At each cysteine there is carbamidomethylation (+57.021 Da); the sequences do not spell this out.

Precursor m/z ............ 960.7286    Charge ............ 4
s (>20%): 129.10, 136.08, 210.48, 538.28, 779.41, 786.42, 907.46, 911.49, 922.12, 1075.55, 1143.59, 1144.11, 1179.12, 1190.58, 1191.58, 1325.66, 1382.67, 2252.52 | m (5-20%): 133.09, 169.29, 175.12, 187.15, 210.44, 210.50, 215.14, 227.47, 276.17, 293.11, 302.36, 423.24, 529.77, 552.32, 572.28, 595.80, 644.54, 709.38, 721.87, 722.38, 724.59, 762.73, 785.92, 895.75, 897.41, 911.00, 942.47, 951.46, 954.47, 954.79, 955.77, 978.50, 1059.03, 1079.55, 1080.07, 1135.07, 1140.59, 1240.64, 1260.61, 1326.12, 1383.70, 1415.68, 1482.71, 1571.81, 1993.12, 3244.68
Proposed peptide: ATDVDREDKLWLKPYVDLQAYEDPAQGALDFTR with an M+1 precursor
Match confidence: 90%
Formula: C172H260N44O56; Intensity explained: 57%; Cleavages seen: 15 of 32; Protein match: Ephrin type-A receptor 1 (EPHA1, P21709); Location: 585-617; Taxon: Homo sapiens
Fragment assignments:
538.28 y10^2+
1075.55 y10
779.41 y7
1179.12 b20^2+
136.08 immonium Y
1382.67 b23^2+
1143.59 b19^2+
1191.58 y11 isotope
786.42 b20^3+
907.46 y8
922.12 b23^3+
1190.58 y11
978.50 y9
785.92 b13^2+
722.38 y6
1079.55 b18^2+
762.73 b19^3+
423.24 y3
954.47 b24^3+
1135.07 b19-17^2+
1482.71 y13
529.77 y10-17^2+
595.80 y11^2+
293.11 internal YE
276.17 y2
721.87 b12^2+
572.28 b10^2+
175.12 y1

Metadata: The sample comes from Homo sapiens. Recorded for this sample: material: cultured breast cancer cells. Protease for the digest: trypsin. MS2 fragmentation method: HCD.